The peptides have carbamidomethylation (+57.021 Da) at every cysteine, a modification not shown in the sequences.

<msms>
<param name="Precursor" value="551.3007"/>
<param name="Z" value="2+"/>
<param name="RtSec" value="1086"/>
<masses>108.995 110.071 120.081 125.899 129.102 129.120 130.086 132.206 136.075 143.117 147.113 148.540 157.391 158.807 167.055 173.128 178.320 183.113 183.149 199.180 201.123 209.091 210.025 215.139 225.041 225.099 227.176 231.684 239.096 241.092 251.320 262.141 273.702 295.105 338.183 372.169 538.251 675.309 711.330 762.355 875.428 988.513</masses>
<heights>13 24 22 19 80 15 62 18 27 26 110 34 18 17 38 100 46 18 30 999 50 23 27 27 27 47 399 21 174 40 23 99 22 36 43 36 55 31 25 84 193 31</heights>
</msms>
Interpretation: IILSHFEDK
Confidence: 0.99
Calculated monoisotopic mass: 1100.5866 Da
Error: +0.2 ppm
Share of listed intensity explained: 74%
Cleavages seen: 6 of 8
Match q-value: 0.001
Order taken from the database: L3-S4, F6-E7
Peak labels: y1 147.113, y2 262.141, y4 538.251, y5 675.309, y7 875.428, y8 988.513, b2 227.176, y1-H2O 129.102, y1-NH3 130.086, a2 199.180, internal-LS-CO 173.128, internal-LS-H2O 183.113, internal-LS 201.123, internal-SH 225.099, internal-LSH 338.183, internal-SHF 372.169, immonium H 110.071, immonium F 120.081

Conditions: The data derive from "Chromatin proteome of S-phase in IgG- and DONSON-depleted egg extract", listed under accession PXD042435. Biological source: Xenopus laevis. Chromatin isolated, run 1 cm on 5-20% gradient gel, cut into 10 bands, in-gel trypsin digestion, nano LC-MS/MS 30 min gradient on Orbitrap Fusion Lumos, data-dependent acquisition. Sample details: material: egg extract replicating chromatin; fraction: band 05. Peptides were generated by digestion with trypsin. Mass spectrometer: Orbitrap Fusion Lumos.